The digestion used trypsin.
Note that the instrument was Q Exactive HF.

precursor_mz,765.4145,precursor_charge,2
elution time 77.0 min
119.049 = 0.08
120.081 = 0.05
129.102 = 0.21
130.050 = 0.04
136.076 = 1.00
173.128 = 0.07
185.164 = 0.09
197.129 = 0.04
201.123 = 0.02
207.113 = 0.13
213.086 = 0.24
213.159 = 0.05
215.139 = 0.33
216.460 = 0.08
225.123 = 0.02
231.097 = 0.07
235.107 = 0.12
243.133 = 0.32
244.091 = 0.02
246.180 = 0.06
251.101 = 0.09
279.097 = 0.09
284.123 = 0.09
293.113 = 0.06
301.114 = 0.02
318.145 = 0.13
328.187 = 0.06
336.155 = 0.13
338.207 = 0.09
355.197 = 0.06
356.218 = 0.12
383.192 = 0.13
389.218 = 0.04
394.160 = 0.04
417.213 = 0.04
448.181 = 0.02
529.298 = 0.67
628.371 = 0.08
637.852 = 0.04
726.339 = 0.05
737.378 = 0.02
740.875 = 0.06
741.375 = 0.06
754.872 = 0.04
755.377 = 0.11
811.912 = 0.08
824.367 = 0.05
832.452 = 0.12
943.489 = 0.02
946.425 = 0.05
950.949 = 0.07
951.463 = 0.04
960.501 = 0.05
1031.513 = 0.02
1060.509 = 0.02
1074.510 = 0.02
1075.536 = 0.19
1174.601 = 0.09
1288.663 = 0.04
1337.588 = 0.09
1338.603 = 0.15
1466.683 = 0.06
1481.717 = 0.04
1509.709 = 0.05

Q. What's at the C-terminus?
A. Lysine, written K.

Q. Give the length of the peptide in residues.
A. Residues: 14.

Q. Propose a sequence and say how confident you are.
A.
  EILVDQGFVPGEVK (99%)

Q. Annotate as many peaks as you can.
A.
529.30	y5
215.14	a2
243.13	b2
129.10	y1-H2O
1075.54	y10
383.19	VPGE internal
832.45	y8
356.22	b3
284.12	PGE internal
338.21	b3-H2O
1174.60	y11
628.37	y6
246.18	y2
328.19	LVD internal
120.08	immonium F
960.50	y9
943.49	y9-NH3
301.11	DQG internal
225.12	b2-H2O
737.38	b7-H2O
448.18	DQGF internal

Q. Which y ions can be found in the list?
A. y2, y5, y6, y8, y9, y10 and y11.